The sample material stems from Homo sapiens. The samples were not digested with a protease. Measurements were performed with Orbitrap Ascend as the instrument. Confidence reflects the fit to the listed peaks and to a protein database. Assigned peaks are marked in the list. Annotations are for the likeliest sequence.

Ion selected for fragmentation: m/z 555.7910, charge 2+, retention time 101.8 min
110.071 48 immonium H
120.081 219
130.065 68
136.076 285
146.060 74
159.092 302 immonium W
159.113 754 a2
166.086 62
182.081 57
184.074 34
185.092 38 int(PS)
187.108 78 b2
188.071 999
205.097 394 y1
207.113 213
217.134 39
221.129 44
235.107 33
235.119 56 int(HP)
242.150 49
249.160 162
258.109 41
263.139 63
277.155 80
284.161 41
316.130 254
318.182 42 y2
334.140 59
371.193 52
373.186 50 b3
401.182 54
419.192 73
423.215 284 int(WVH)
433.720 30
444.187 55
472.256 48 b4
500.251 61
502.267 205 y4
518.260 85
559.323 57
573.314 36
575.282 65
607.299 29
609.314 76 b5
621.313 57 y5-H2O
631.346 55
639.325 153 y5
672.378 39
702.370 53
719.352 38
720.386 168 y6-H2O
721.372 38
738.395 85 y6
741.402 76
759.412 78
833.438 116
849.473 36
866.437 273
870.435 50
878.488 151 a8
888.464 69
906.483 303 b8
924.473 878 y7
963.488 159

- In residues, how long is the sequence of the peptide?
  9 amino acid residues.

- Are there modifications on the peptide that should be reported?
  No modification to report.

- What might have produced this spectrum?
  SVWVHPSLW (confident, 99%)

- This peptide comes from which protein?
  Stabilin-1 (STAB1, Q9NY15), residues 1928 to 1936.